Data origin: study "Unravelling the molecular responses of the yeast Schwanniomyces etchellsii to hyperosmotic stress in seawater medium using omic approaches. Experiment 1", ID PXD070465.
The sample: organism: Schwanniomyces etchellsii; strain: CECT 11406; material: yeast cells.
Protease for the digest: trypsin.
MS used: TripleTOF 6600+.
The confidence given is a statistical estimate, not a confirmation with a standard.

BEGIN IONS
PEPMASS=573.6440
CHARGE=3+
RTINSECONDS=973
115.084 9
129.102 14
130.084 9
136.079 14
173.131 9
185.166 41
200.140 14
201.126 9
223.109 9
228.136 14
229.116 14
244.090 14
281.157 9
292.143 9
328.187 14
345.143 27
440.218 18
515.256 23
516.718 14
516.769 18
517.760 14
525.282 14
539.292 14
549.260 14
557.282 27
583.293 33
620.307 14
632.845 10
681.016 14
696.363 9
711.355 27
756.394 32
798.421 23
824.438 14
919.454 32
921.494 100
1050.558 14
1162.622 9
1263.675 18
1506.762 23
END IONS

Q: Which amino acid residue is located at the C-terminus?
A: Arginine (R).

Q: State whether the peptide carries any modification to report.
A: Modifications to report: none.

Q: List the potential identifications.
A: LVDQTLQPLQDGHVR
Match confidence: very strong, 99%
Other candidates: n/a

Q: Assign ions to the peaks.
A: y5 = 583.29, y6 = 711.36, y7 = 824.44, y8 = 921.49, y9 2+ = 525.28, y10 = 1162.62, y11 = 1263.68, y12 2+ = 696.36, y13 = 1506.76, b3 = 328.19, b5 = 557.28, b7 = 798.42, y9-NH3 2+ = 516.77, b5-H2O = 539.29, a2 = 185.17, internal DQ = 244.09

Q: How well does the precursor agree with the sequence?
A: That is an error of -0.6 ppm, since the calculated m/z is 573.6443.

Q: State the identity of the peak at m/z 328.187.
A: m/z 328.187, ion b3, the first 3 residues (LVD), charge 1+.